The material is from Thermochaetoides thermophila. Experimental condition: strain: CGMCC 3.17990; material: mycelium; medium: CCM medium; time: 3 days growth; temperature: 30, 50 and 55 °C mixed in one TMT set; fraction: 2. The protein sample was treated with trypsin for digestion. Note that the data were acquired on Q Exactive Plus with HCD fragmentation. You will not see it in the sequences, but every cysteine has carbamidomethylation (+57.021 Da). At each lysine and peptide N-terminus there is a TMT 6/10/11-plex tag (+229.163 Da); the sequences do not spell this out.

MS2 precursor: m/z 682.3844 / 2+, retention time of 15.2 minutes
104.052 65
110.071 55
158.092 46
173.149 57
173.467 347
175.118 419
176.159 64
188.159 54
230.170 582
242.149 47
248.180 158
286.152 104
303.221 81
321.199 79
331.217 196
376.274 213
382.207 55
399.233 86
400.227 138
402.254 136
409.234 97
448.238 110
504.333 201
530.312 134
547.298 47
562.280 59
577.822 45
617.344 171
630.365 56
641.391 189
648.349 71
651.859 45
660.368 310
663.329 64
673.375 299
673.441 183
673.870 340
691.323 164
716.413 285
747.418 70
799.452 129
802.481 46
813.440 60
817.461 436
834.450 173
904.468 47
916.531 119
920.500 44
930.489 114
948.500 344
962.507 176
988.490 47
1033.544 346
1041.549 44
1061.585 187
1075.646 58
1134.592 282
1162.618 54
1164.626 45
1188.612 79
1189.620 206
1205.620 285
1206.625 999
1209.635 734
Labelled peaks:
175.118 y1
547.298 y4
648.349 y5
747.418 y6
834.450 y7
962.507 y8
1033.544 y9
331.217 b1
402.254 b2
530.312 b3
617.344 b4
716.413 b5
817.461 b6
948.500 b7
1061.585 b8
158.092 y1-17
286.152 y2-17
399.233 y3-17
799.452 b6-18
930.489 b7-18
303.221 a1
920.500 a7
673.375 prec-18^2+
673.870 prec-17^2+
242.149 internal LQ
104.052 imm M
230.170 intact tag
Call: TAQSVTMLQR
Assignment confidence: 0.90
Runners-up: -
Modified residues: only the fixed ones
Monoisotopic mass: 1362.7492 Da
Cleavages seen: 9 of 9
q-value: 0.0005
Source protein: Monooxygenase-like protein (CTHT_0073970, G0SHZ9)
Stretches of unproven order: none